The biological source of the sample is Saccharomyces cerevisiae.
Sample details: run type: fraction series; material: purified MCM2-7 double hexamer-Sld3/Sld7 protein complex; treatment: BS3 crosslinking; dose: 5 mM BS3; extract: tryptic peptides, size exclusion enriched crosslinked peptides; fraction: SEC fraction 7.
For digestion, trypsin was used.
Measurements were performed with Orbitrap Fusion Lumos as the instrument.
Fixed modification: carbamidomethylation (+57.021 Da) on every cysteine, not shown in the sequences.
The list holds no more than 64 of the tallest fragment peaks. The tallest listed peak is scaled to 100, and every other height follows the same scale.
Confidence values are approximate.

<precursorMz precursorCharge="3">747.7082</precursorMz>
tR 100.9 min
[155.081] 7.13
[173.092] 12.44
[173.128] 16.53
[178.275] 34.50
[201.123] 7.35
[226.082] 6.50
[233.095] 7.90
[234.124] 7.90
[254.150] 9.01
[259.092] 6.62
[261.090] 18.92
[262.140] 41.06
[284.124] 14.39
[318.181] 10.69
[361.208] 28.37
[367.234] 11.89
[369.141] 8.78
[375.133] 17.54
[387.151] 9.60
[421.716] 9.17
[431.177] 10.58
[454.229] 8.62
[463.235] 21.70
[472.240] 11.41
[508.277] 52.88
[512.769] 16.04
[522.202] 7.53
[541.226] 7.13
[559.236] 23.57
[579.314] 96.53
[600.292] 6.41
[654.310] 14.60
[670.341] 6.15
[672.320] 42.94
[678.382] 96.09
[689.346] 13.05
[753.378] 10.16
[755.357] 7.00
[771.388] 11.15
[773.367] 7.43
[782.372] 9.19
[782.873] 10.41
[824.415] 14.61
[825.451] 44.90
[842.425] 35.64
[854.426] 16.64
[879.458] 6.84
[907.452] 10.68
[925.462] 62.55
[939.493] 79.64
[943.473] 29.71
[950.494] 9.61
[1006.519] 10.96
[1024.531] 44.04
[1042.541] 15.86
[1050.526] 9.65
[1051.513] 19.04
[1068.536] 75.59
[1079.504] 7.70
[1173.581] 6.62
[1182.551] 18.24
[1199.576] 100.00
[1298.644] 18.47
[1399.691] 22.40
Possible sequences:
  ATEEQLK[Acetyl]TVMENFVAFVDK | strong, 90%
Calculated mass: 2240.1035 Da
Share of listed intensity explained: 87%
Source protein: Albumin (ALB, P02769)
Position in protein: 562-580
Measured neutral mass: 2240.103 Da
Order not shown by the fragments: A1-T2, D18-K19
Peak assignments:
y10 1199.58
y5 579.31
y6 678.38
y8 939.49
y9 1068.54
b8-H2O 925.46
y4 508.28
y7 825.45
b9-H2O 1024.53
b6 672.32
y2 262.14
b7 842.43
b8 943.47
y3 361.21
b5 559.24
y12 1399.69
b8-H2O++ 463.24
y9-NH3 1051.51
int ME 261.09
y11 1298.64
y10-NH3 1182.55
int MEN 375.13
int TV-CO 173.13
b9-H2O++ 512.77
b9 1042.54
b7-H2O 824.42
b6-H2O 654.31
b3-H2O 284.12
b2 173.09
b8++ 472.24
int FVA 318.18
b4 431.18
b13++ 13C 782.87
y9-H2O 1050.53
int EEQ 387.15
b13++ 782.37
b7++ 421.72
int EEQ-H2O 369.14
int ME-CO 233.10
int MENF 522.20
b13-H2O++ 773.37
int TV 201.12
b2-H2O 155.08
b5-H2O 541.23
int EE 259.09
b10 1173.58
y10++ 600.29